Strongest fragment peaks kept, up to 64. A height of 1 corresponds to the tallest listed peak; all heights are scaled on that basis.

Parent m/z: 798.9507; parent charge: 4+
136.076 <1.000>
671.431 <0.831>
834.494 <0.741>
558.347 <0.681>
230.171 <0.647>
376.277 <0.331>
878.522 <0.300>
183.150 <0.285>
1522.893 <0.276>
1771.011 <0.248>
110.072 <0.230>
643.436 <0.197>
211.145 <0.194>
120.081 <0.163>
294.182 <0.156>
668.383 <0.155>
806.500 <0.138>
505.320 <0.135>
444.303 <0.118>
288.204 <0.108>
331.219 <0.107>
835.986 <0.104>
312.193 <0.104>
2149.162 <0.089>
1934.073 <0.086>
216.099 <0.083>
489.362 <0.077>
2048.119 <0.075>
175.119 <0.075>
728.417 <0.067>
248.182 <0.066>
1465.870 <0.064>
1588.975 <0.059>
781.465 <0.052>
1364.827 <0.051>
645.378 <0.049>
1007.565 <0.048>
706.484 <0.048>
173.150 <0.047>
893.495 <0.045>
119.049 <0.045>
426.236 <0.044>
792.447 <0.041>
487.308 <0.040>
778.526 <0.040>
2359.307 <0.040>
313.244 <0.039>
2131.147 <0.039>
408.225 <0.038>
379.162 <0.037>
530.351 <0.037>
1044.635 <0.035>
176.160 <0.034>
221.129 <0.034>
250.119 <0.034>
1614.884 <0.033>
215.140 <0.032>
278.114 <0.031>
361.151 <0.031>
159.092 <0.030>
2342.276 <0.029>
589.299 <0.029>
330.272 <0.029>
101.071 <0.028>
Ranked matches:
- [TMT6plex]-TINLYPLTNYTFGTK[TMT6plex]EPLYEK[TMT6plex] (prob. 99%)
Modifications: a TMT 6/10/11-plex tag on the N-terminus, a TMT 6/10/11-plex tag on K15 and a TMT 6/10/11-plex tag on K21
Matched intensity: 86%
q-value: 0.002
Neutral mass: 3191.774 Da
Assigned peaks: imm. F (120.081); imm. Y (136.076); internal PL-CO (183.150); internal PL (211.145); internal LT (215.140); internal TN (216.099); intact tag (230.171); internal NY-CO (250.119); internal NY (278.114); internal PLT-H2O (294.182); internal PLT (312.193); b1 (331.219); internal TNY-H2O (361.151); y1 (376.277); internal TNY (379.162); internal PLTN (426.236); b2 (444.303); y2-H2O (487.308); y2 (505.320); a3 (530.351); b3 (558.347); internal PLTNY (589.299); a4 (643.436); internal GTK[TMT6plex]E (645.378); y3 (668.383); b4 (671.431); y4 (781.465); a5 (806.500); b5 (834.494); y5 (878.522); y6 (1007.565); b7 (1044.635); y7 (1364.827); y8 (1465.870); y9 (1522.893); y11 (1771.011); y12 (1934.073); y13 (2048.119); y14-H2O (2131.147); y14 (2149.162); y16-NH3 (2342.276); y16 (2359.307)

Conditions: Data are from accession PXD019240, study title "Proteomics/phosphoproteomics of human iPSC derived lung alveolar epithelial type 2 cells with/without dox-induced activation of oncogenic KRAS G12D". The sample was taken from Homo sapiens. Digestion protease: trypsin. Measured on Q Exactive HF-X. Fragment m/z values are singly charged equivalents where a charge could be assigned, and as recorded otherwise.